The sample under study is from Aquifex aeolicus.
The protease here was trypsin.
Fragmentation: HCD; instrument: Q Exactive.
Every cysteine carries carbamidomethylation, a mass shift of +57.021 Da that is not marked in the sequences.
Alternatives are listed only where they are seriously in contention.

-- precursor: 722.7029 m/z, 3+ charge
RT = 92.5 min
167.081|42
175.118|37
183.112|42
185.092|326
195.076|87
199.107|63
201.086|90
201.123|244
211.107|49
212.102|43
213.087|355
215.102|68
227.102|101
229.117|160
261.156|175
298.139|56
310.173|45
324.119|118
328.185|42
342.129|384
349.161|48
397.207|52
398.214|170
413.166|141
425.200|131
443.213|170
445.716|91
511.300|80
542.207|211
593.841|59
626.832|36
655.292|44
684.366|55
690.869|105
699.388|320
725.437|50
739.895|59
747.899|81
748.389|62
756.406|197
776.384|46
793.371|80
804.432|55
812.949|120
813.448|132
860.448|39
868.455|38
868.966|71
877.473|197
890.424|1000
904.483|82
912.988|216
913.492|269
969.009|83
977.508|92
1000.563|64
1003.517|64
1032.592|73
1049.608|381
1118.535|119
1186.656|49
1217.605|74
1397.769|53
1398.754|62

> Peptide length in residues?
19 residues long.

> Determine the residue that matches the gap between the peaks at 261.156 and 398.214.
Gap: 137.058 | Match: histidine (H) | Residue mass: 137.059

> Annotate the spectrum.
* 185.092 = a2+
* 195.076 = b2-H2O+
* 199.107 = internal PE-CO
* 201.086 = internal EA
* 212.102 = internal NP
* 213.087 = b2+
* 227.102 = internal PE
* 261.156 = y2+
* 298.139 = internal PEA
* 324.119 = b3-H2O+
* 342.129 = b3+
* 349.161 = internal PNH
* 398.214 = y3+
* 413.166 = b4+
* 443.213 = internal EAEI
* 511.300 = y4+
* 542.207 = b5+
* 593.841 = y10++
* 655.292 = b6+
* 690.869 = y12-NH3++
* 699.388 = y12++
* 725.437 = y6+
* 747.899 = y13-NH3++
* 756.406 = y13++
* 804.432 = y14-NH3++
* 812.949 = y14++
* 813.448 = y14++ isotope
* 877.473 = y15++
* 904.483 = y16-NH3++
* 912.988 = y16++
* 913.492 = y16++ isotope
* 977.508 = y17++
* 1049.608 = y9+
* 1397.769 = y12+

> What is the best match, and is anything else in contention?
DPEAEINPNHPNLTILHNK
Est. probability: 99%

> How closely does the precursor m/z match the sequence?
The m/z calculates to 722.7028, so the error is +0.2 ppm.